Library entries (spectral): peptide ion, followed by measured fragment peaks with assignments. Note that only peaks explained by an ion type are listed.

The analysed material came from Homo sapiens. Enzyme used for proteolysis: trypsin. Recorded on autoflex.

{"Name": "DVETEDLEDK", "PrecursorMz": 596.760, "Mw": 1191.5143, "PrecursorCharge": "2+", "masses": [187.105, 215.103, 262.138, 373.168, 374.157, 391.180, 504.265, 530.247, 602.257, 619.288, 689.260, 748.332, 849.381, 960.420, 978.428], "heights": [2847, 2158, 1796, 1250, 769, 2286, 2137, 714, 615, 2466, 655, 2986, 10000, 620, 8306], "assignment": ["a_2+", "b_2+", "y_2+", "y_3-H2O+", "y_3-NH3+", "y_3+", "y_4+", "y_9-H2O++", "y_5-NH3+", "y_5+", "b_6+", "y_6+", "y_7+", "y_8-H2O+", "y_8+"]}
Certainty: near certain, 99%

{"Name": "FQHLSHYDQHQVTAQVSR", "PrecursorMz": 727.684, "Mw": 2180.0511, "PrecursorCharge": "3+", "masses": [262.154, 361.213, 395.186, 413.188, 435.737, 568.784, 578.761, 626.315, 634.820, 635.983, 661.357, 711.324, 716.346, 760.433, 811.383, 828.398, 884.946, 888.483, 953.475, 1025.552], "heights": [2880, 2359, 2359, 4740, 4013, 4762, 2880, 2562, 2632, 7958, 9163, 5831, 5625, 10000, 3108, 5124, 4287, 9751, 4129, 3809], "assignment": ["y_2+", "y_3+", "b_3-H2O+", "b_3+", "y_8-H2O++", "y_10-NH3++", "b_9++", "y_11-NH3++", "y_11++", "y_16+++", "y_6+", "b_11++", "y_12++", "y_7+", "b_13++", "y_14++", "y_15++", "y_8+", "y_16++", "y_9+"]}
Certainty: near certain, 99%